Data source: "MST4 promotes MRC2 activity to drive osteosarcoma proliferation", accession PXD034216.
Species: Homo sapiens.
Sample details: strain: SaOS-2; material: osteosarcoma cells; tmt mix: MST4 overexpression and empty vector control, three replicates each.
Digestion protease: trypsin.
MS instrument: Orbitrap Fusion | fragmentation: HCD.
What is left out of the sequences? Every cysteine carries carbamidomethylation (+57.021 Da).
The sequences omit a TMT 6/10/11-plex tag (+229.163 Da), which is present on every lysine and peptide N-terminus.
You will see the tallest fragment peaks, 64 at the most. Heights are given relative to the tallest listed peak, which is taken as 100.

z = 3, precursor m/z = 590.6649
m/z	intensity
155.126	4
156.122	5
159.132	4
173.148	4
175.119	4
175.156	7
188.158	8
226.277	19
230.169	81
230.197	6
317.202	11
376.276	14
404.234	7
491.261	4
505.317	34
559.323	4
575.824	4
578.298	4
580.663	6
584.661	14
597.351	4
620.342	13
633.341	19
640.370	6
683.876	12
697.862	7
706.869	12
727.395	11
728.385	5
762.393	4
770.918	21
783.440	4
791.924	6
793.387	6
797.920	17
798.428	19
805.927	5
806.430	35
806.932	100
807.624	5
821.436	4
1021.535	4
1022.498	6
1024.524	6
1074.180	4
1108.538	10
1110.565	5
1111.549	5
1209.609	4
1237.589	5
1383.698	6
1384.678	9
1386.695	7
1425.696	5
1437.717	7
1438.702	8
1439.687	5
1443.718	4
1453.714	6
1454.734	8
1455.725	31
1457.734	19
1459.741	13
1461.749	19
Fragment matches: 230.17 cleaved tag, 505.32 y2, 633.34 b8++, 584.66 parent-H2O+++, 376.28 y1, 620.34 y3, 683.88 y8++, 317.20 b1, 727.40 y9++, 697.86 b9++, 404.23 b2, 793.39 b6, 640.37 y7++, 578.30 b4, 575.82 b7++, 491.26 b3
Suggested sequence: SSSSSQKDEK
Assignment confidence: confident, 99%
PTMs: only the fixed ones
Chemical formula: C65[13C]12H131N16[15N]3O27
Monoisotopic mass: 1768.9775 Da
Intensity explained: 33%
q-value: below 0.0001
Taxon: Homo sapiens
Order not shown by the fragments: S5-Q6